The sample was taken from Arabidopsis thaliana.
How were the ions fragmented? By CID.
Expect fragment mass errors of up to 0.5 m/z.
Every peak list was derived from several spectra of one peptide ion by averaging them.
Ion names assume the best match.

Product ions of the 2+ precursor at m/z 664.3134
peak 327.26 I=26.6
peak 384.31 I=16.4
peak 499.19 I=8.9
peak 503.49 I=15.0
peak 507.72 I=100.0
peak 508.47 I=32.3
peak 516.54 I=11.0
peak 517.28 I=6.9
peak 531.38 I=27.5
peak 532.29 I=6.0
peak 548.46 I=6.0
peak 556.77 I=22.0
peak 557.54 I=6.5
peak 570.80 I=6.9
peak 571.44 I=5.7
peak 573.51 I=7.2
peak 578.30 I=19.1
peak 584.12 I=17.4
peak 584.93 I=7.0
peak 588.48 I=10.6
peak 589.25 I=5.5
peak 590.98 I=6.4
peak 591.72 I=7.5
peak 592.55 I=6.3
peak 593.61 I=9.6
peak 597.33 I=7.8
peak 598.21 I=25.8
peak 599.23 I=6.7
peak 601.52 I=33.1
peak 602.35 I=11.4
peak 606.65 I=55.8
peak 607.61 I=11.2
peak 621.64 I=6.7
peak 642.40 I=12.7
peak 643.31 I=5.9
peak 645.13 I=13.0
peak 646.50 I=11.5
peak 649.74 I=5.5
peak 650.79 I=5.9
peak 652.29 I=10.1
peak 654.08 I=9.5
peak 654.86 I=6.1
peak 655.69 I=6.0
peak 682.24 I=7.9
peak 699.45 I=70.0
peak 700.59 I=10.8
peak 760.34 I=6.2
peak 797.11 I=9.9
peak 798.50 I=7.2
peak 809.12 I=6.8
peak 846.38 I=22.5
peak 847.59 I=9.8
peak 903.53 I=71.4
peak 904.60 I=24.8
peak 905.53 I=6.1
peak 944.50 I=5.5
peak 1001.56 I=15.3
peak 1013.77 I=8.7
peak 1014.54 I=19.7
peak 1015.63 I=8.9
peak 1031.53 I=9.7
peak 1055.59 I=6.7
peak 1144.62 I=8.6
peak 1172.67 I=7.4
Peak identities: y4 = 573.51, y7 +FGS(ph) = 944.50, y8 +G = 1001.56, b3 +(me2)-GIQ = 327.26, b4 +G = 384.31, b5 +F = 531.38, b6 +G = 588.48, y5-H3PO4 = 642.40, y6-H3PO4 = 699.45, y7-H3PO4 = 846.38, y8-H3PO4 = 903.53, y9-H3PO4 = 1031.53, y9-H3PO4²⁺ = 516.54, y10-H3PO4 = 1144.62, b6-NH3 = 571.44, b10-H3PO4 = 1055.59, b5 iso1 = 532.29, y5-H3PO4 iso1 = 643.31, y6-H3PO4 iso1 = 700.59, y8-H3PO4 iso1 = 904.60
Top hit: (me2)-GIQGFGS(ph)FNHK(me2)
Probability correct: 0.99
Chemical formula: C58H87N16O18P
Share of listed intensity explained: 38%
Bonds covered: 5 of 10